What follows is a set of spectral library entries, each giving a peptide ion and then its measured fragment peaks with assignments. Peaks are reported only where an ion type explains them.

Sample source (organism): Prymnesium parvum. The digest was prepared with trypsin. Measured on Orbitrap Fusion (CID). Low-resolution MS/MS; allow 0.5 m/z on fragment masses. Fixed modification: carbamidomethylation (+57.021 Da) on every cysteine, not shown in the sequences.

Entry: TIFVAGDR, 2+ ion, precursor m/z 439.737
m/z 175.1 (I=37) (y1), m/z 187.2 (I=478) (a2), m/z 215.1 (I=366) (b2), m/z 332.7 (I=60) (y6 2+), m/z 347.2 (I=137) (y3), m/z 362.2 (I=90) (b3), m/z 418.2 (I=159) (y4), m/z 430.7 (I=138) (prec-H2O 2+), m/z 461.3 (I=78) (b4), m/z 517.3 (I=112) (y5)
m/z 532.3 (I=76) (b5), m/z 664.4 (I=999) (y6), m/z 665.3 (I=20) (y6 iso1), m/z 676.4 (I=63) (a7)
Assignment confidence: secure

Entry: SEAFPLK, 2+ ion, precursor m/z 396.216
m/z 147.1 (I=44) (y1), m/z 189.1 (I=370) (a2), m/z 217.1 (I=762) (b2), m/z 288.1 (I=111) (b3), m/z 357.2 (I=114) (y3), m/z 358.3 (I=34) (y3 iso1), m/z 387.2 (I=265) (prec-H2O 2+), m/z 435.1 (I=59) (b4), m/z 504.3 (I=140) (y4), m/z 505.3 (I=46) (y4 iso1)
m/z 575.4 (I=999) (y5), m/z 645.4 (I=52) (b6)
Assignment confidence: probable

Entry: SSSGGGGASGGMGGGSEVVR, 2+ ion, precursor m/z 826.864
m/z 543.3 (I=368) (b8-H2O), m/z 646.4 (I=122) (y6), m/z 696.4 (I=409) (y17 2+), m/z 703.4 (I=230) (y7), m/z 705.4 (I=145) (b10), m/z 739.8 (I=460) (y18 2+), m/z 760.4 (I=824) (y8), m/z 817.8 (I=442) (prec-H2O 2+), m/z 875.3 (I=122) (b12-H2O), m/z 891.6 (I=211) (y9)
m/z 948.5 (I=999) (y10), m/z 1005.5 (I=785) (y11), m/z 1007.5 (I=229) (b14), m/z 1092.6 (I=893) (y12), m/z 1277.7 (I=304) (y15), m/z 1280.5 (I=159) (b17)
Assignment confidence: secure